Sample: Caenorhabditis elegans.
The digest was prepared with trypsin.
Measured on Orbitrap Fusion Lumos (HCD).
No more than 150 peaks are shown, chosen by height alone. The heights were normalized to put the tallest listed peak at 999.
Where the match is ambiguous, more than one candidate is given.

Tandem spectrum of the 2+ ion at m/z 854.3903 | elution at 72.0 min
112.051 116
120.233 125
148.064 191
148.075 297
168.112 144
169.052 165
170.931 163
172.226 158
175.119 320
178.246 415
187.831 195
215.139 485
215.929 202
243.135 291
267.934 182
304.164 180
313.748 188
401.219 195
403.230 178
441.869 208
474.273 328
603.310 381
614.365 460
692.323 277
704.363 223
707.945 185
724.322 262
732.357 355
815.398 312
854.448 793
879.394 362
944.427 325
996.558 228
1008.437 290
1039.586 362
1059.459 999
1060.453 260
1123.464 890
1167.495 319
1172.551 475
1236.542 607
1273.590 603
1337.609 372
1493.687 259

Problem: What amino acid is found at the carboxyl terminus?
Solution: R (arginine).

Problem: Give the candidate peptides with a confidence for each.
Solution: {"LEQTLDEM(ox)EEAVER": 0.99}

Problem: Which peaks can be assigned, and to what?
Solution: y1 (175.12), y2 (304.16), y3 (403.23), y4 (474.27), y5 (603.31), y6 (732.36), y7 (879.39), y8 (1008.44), y9 (1123.46), y10 (1236.54), y11 (1337.61), b2 (243.14), y7-CH4SO (815.40), y9-CH4SO (1059.46), y10-CH4SO (1172.55), y11-CH4SO (1273.59), y12-H2O++ (724.32), a2 (215.14), y9-CH4SO M+1 (1060.45)

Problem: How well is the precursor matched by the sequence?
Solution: The calculated m/z comes out at 854.3907, for an error of -0.5 ppm.

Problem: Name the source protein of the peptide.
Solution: Myosin-1 (myo-1, P02567), residues 1034 to 1047.

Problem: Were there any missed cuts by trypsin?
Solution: No site was missed.

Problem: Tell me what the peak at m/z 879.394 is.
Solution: The peak at m/z 879.394 is y7: the last 7 residues (MEEAVER), charge 1+.